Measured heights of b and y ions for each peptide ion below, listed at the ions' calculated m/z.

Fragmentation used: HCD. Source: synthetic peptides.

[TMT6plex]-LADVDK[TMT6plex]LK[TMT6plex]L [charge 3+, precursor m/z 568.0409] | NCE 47
343.254 679 b1
414.291 310 b2
480.355 330 y4++
489.360 470 y2
529.318 999 b3
537.868 30 y5++
550.839 100 b6++
587.402 130 y6++
602.444 170 y3
607.381 20 b7++
628.387 120 b4
644.916 40 y7++
680.434 110 y8++
743.414 500 b5
959.702 20 y4
1173.797 10 y6

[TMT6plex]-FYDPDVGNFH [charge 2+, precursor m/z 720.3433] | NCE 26
156.077 529 y1
303.145 180 y2
377.239 50 b1
417.188 50 y3
474.210 130 y4
540.302 40 b2
573.278 290 y5
655.329 999 b3
752.382 10 b4
785.358 529 y7
867.409 579 b5
900.385 10 y8
966.477 130 b6
1023.498 120 b7
1063.448 20 y9
1137.541 320 b8
1284.610 390 b9

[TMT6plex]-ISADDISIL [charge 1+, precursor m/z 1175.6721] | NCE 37
343.254 320 b1
430.286 220 b2
501.323 80 b3
616.350 310 b4
731.377 999 b5
844.461 130 b6
931.493 150 b7
1044.578 20 b8

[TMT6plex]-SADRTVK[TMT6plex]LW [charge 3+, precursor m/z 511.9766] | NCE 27
205.097 143 y1
317.202 36 b1
318.181 143 y2
330.187 285 b4++
380.711 36 b5++
438.281 36 y5++
503.266 785 b3
516.332 999 y6++
609.364 89 y8++
675.439 250 y3
774.508 107 y4
875.555 161 y5

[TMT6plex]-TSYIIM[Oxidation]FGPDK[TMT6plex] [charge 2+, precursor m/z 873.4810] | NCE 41
331.218 300 b1
376.276 849 y1
418.250 569 b2
491.303 30 y2
581.313 999 b3
588.355 250 y3
645.377 350 y4
694.397 699 b4
792.445 200 y5
807.481 310 b5
939.481 20 y6
954.517 20 b6

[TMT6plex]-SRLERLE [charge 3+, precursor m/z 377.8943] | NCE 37
148.060 573 y1
237.155 666 b2++
261.145 186 y2
293.697 120 b3++
317.202 360 b1
358.219 999 b4++
408.240 80 y6++
417.246 786 y3
436.269 80 b5++
546.288 826 y4
659.372 559 y5
715.430 186 b4

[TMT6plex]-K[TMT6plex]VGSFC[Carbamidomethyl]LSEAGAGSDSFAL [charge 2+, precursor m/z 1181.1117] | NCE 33
132.102 20 y1
203.139 70 y2
350.207 30 y3
587.428 400 b1
686.497 190 b2
696.320 20 y7
733.908 929 b9++
743.518 80 b3
767.357 20 y8
769.426 769 b10++
797.937 999 b11++
830.550 100 b4
833.455 579 b12++
861.966 330 b13++
895.416 30 y10
905.482 170 b14++
962.996 779 b15++
977.618 140 b5
1006.512 480 b16++
1080.046 180 b17++
1115.564 160 b18++
1137.649 170 b6
1250.733 190 b7
1337.765 140 b8
1466.808 240 b9
1537.845 160 b10
1594.866 70 b11
1665.903 50 b12

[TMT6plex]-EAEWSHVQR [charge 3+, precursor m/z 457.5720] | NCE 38
175.119 320 y1
270.156 420 y4++
303.178 300 y2
313.672 110 y5++
359.213 240 b1
402.246 829 y3
406.712 30 y6++
430.250 430 b2
471.233 70 y7++
485.235 40 b6++
506.752 10 y8++
539.305 470 y4
559.292 999 b3
626.337 390 y5
745.372 180 b4
812.416 60 y6
832.404 180 b5
941.459 20 y7
1012.496 20 y8

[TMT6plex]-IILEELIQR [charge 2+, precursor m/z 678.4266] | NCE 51
175.119 779 y1
303.178 150 y2
343.254 999 b1
416.262 80 y3
456.338 789 b2
529.346 150 y4
569.422 480 b3
658.388 80 y5
698.465 559 b4
787.431 20 y6
827.508 260 b5
900.515 20 y7
940.592 10 b6
1013.599 20 y8

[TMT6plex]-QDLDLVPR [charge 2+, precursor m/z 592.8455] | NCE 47
175.119 280 y1
272.172 430 y2
358.229 140 b1
371.240 70 y3
473.256 350 b2
484.324 450 y4
586.340 70 b3
599.351 30 y5
701.367 999 b4
712.435 100 y6
814.451 110 b5
827.462 40 y7